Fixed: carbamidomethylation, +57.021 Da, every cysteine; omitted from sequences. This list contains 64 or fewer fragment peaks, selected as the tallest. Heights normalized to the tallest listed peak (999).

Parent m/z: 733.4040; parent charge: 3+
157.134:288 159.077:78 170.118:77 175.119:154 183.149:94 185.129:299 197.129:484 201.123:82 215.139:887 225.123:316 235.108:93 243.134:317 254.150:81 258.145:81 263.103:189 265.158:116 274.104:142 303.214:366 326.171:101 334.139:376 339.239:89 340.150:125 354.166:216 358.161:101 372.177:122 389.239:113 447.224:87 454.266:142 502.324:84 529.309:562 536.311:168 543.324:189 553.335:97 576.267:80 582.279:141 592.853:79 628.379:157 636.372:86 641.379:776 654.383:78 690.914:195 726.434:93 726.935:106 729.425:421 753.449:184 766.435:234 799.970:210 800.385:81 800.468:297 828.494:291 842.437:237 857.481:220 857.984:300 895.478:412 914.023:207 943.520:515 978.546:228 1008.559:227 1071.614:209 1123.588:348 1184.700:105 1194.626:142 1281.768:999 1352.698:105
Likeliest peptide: EIELDFAVPLKDVTVPEKR (firm, 99%)
Precursor error: -4.2 ppm
Explained intensity: 70%
Cleavages seen: 16 of 18
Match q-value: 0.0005
Taxon: Mus musculus
Precursor neutral mass: 2197.190 Da
Assignments: y1+ at 175.119, internal VP at 197.129, internal VT at 201.123, a2+ at 215.139, b2-H2O+ at 225.123, internal DF-CO at 235.108, b2+ at 243.134, internal EK at 258.145, internal DF at 263.103, y4++ at 265.158, y2+ at 303.214, internal VPE at 326.171, internal DFA at 334.139, internal PLK at 339.239, internal ELD-H2O at 340.150, b3-H2O+ at 354.166, internal ELD at 358.161, b3+ at 372.177, internal LDFA at 447.224, internal PLKD at 454.266, y4+ at 529.309, y9++ at 536.311, internal PLKDV at 553.335, b5-H2O+ at 582.279, y10++ at 592.853, y5+ at 628.379, y11++ at 641.379, internal PLKDVT at 654.383, y12++ at 690.914, y13++ at 726.434, y13++ 13C at 726.935, y6+ at 729.425, y14++ at 799.970, b7-H2O+ at 800.385, y14++ 13C at 800.468, y7+ at 828.494, y15++ at 857.481, y15++ 13C at 857.984, y16++ at 914.023, y8+ at 943.520, y17++ at 978.546, y9+ at 1071.614, y10+ at 1184.700, b12-H2O+ at 1352.698
Likely interfering peptide: LASADIETYLLEK (2+), giving b2+ at 185.129, y3+ at 389.239, y4+ at 502.324, y6+ at 766.435, y7+ at 895.478, y8+ at 1008.559, y9+ at 1123.588, y10+ at 1194.626

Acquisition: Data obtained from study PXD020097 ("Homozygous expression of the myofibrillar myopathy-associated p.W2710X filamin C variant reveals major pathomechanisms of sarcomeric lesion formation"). Origin (species): Mus musculus. Experimental condition: material: soleus muscle fiber sarcoplasm, laser-microdissected; extract: tryptic digest. For digestion, trypsin was used. Data were collected on Q Exactive.